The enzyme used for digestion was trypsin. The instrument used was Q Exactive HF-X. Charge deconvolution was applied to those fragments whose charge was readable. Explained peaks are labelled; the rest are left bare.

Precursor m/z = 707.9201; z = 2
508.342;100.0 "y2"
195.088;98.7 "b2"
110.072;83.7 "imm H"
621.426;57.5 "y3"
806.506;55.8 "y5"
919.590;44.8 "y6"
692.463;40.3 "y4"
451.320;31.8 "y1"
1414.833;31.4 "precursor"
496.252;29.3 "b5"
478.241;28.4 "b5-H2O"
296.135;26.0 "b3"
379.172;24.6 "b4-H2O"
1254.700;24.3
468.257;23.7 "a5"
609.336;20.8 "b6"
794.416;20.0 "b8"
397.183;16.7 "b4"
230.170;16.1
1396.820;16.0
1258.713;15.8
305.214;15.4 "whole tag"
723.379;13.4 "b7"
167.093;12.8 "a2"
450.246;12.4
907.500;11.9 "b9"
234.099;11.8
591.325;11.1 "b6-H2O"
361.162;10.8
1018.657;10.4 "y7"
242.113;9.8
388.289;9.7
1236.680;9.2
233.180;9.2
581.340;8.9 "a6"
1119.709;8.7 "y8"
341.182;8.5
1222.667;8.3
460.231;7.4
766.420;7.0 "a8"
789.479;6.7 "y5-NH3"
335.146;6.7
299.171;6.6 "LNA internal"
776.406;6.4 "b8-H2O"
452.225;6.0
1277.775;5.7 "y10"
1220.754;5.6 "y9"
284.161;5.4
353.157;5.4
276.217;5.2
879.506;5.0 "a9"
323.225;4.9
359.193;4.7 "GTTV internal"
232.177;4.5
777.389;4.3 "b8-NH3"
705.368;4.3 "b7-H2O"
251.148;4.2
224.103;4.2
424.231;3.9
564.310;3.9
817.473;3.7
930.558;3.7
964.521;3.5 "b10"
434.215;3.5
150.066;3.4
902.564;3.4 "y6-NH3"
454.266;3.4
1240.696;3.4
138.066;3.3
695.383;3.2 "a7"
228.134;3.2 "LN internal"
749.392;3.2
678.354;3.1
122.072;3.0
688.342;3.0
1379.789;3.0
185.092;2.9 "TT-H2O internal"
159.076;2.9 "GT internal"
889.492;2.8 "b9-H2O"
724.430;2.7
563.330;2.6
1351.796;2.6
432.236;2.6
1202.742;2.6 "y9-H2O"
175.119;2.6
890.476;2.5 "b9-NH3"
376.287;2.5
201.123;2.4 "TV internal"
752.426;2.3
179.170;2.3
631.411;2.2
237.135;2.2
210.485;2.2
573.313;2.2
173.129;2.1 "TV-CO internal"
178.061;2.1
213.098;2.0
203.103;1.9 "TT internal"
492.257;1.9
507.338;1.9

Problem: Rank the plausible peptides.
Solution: HGTTVLNALGK[TMTpro] [almost certain, 99%]